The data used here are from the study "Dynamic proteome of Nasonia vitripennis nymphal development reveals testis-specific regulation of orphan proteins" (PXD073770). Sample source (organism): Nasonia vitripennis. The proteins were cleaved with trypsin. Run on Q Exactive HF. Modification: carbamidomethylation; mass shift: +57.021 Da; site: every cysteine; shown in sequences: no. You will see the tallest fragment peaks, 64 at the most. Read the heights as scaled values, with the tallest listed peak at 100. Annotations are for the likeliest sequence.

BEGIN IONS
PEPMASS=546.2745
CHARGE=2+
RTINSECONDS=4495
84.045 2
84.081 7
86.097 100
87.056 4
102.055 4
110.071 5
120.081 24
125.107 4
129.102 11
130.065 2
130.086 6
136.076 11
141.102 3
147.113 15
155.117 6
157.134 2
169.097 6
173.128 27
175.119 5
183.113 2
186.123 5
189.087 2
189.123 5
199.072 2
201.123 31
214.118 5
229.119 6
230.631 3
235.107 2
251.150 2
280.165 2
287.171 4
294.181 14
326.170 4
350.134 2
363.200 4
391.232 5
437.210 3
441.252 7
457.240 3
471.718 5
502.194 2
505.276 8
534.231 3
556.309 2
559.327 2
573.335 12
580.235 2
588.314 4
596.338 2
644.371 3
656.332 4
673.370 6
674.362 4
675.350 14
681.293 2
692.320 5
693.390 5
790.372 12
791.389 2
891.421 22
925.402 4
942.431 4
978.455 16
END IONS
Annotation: 147.11 [y1]; 294.18 [y2]; 441.25 [y3]; 588.31 [y4]; 675.35 [y5]; 790.37 [y6]; 891.42 [y7]; 978.46 [y8]; 201.12 [b2]; 129.10 [y1-H2O]; 130.09 [y1-NH3]; 437.21 [y7-H2O++]; 183.11 [b2-H2O]; 173.13 [a2]; 189.09 [internal ST]; 235.11 [internal SF]; 350.13 [internal DSF]; 84.08 [imm K-NH3]; 86.10 [imm L/I]; 120.08 [imm F]
Proposed sequence: LSTDSFFFK
How sure: 99%
Modified residues: none
Molecular formula: C53H74N10O15
Calculated monoisotopic mass: 1090.5335 Da
Error: +0.9 ppm
Bond coverage: 8 of 8
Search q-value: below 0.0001
Observed mass: 1090.534 Da